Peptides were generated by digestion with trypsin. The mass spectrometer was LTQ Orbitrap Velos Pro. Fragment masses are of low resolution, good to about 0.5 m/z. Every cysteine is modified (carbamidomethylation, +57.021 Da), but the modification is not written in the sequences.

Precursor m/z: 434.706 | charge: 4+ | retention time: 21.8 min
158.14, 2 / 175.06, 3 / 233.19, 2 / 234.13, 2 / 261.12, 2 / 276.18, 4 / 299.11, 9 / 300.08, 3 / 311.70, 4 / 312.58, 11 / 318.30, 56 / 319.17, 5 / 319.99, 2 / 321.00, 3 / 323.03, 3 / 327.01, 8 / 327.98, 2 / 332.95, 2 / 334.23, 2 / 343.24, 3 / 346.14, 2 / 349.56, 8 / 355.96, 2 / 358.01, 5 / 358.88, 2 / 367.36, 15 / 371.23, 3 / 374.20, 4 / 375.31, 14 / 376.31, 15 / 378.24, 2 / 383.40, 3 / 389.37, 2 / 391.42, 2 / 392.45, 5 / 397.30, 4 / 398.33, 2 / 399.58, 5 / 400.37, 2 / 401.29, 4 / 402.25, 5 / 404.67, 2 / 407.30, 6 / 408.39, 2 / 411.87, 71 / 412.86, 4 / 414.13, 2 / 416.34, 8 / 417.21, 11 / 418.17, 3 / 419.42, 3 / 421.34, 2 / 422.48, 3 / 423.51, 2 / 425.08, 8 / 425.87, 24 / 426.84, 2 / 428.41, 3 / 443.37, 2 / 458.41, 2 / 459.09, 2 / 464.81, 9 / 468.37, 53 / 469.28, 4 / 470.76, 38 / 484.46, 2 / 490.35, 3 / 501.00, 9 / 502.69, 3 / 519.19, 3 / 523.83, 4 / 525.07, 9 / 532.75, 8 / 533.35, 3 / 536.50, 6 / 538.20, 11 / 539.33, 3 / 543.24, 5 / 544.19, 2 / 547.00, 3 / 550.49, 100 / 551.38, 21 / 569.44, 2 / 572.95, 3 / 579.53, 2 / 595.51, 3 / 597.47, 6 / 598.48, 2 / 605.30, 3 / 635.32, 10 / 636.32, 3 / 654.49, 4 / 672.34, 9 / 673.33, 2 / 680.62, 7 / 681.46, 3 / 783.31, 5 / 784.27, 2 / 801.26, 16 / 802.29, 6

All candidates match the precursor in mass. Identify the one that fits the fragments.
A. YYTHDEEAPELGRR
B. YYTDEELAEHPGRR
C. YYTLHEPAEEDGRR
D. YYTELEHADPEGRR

B
The counts of b and y ions that match are 12 for A, 18 for B, 11 for C and 11 for D.

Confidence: 99%
Fragment matches:
- y1, 175.06
- a2, 299.11
- y8^3, 312.58
- b2, 327.01
- y6^2, 376.31
- y7^2, 411.87
- y8^2, 468.37
- y12^3, 470.76
- b4-18 or y13^3, 525.07
- b4, 543.24
- b4 isotope, 544.19
- b5, 672.34
- b5 isotope, 673.33
- b6, 801.26
- b6 isotope, 802.29